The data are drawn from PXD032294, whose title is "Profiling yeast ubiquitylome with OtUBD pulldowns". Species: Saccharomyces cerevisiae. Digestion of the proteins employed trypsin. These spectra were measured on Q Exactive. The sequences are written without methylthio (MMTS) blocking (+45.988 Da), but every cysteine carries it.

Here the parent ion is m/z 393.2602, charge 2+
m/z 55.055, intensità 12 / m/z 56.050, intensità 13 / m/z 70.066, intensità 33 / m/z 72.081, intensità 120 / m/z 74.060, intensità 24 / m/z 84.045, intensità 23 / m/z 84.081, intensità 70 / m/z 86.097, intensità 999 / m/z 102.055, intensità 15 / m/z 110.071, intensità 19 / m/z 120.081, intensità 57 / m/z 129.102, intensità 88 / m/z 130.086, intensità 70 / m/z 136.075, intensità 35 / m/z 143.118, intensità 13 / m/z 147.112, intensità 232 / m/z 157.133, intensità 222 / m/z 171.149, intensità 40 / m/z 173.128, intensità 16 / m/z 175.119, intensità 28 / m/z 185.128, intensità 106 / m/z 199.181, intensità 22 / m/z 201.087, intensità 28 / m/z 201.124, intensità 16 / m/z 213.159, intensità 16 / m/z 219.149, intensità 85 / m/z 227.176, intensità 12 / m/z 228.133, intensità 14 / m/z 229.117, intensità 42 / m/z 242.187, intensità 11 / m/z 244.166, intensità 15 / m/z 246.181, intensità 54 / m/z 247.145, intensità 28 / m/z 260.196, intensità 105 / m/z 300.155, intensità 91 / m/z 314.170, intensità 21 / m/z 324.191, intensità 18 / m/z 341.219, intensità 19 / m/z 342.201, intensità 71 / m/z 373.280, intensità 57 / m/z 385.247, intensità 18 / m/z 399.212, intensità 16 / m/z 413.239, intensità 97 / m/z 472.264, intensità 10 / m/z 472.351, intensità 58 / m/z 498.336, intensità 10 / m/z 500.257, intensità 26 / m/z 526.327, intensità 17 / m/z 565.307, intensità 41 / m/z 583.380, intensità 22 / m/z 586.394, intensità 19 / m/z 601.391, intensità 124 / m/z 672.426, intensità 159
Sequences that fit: {"LAEVLIK": 0.50, "LAEVLLK": 0.50}
I/L variants: identical fragment masses.
Peak assignments (top candidate):
72.081	V immonium
84.045	E-H2O immonium
84.081	K-NH3 immonium
86.097	L/I immonium
102.055	E immonium
129.102	y1-H2O
130.086	y1-NH3
147.112	y1
157.133	a2
185.128	b2
199.181	int LI-CO
201.087	int AE
201.124	int EV-CO
213.159	int VL
227.176	int LI
229.117	int EV
242.187	y2-H2O
260.196	y2
300.155	int AEV
314.170	b3
324.191	int EVL-H2O
342.201	int EVL
373.280	y3
385.247	a4
413.239	b4
472.351	y4
526.327	b5
583.380	y5-H2O
601.391	y5
672.426	y6